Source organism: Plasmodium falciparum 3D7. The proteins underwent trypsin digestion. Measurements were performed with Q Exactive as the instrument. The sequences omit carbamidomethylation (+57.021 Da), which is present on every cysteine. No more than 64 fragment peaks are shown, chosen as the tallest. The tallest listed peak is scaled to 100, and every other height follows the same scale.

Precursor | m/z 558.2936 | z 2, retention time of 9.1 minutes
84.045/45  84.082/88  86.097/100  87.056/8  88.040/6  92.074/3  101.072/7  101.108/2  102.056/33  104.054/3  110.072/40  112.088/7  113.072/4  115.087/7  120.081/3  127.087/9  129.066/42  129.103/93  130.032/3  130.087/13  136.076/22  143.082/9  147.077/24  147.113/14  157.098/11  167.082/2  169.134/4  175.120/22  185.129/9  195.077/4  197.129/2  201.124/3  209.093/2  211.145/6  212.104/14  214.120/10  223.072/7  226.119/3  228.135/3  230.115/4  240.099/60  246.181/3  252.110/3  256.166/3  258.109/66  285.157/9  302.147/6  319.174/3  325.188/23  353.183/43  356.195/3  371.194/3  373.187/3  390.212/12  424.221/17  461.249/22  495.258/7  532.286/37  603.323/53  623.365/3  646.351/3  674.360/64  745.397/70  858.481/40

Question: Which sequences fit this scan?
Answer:
1) EQIAAAAAASGR, 0.99

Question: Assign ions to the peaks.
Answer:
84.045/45 [imm. E-H2O]  84.082/88 [?]  86.097/100 [imm. L/I]  87.056/8 [?]  88.040/6 [?]  92.074/3 [?]  101.072/7 [imm. Q]  101.108/2 [?]  102.056/33 [a1]  104.054/3 [?]  110.072/40 [?]  112.088/7 [imm. R-NH3]  113.072/4 [?]  115.087/7 [int AA-CO]  120.081/3 [?]  127.087/9 [?]  129.066/42 [?]  129.103/93 [?]  130.032/3 [?]  130.087/13 [?]  136.076/22 [?]  143.082/9 [int AA]  147.077/24 [?]  147.113/14 [?]  157.098/11 [?]  167.082/2 [?]  169.134/4 [?]  175.120/22 [y1]  185.129/9 [int IA]  195.077/4 [?]  197.129/2 [?]  201.124/3 [?]  209.093/2 [?]  211.145/6 [?]  212.104/14 [?]  214.120/10 [int AAA]  223.072/7 [?]  226.119/3 [?]  228.135/3 [?]  230.115/4 [a2]  240.099/60 [b2-H2O]  246.181/3 [?]  252.110/3 [?]  256.166/3 [int IAA]  258.109/66 [b2]  285.157/9 [int AAAA]  302.147/6 [y3-NH3]  319.174/3 [y3]  325.188/23 [?]  353.183/43 [b3-H2O]  356.195/3 [?]  371.194/3 [b3]  373.187/3 [y4-NH3]  390.212/12 [y4]  424.221/17 [b4-H2O]  461.249/22 [y5]  495.258/7 [b5-H2O]  532.286/37 [y6]  603.323/53 [y7]  623.365/3 [?]  646.351/3 [?]  674.360/64 [y8]  745.397/70 [y9]  858.481/40 [y10]

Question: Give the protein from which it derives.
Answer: 40S ribosomal protein S25 (PF3D7_1421200, Q8ILN8), residues 10 to 21.

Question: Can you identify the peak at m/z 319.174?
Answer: The peak at m/z 319.174 is assigned to y3, which represents the last 3 residues (SGR), charge 1+.

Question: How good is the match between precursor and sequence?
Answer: From the calculated m/z, 558.2938, an error of -0.4 ppm follows.

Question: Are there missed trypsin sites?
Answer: No missed sites.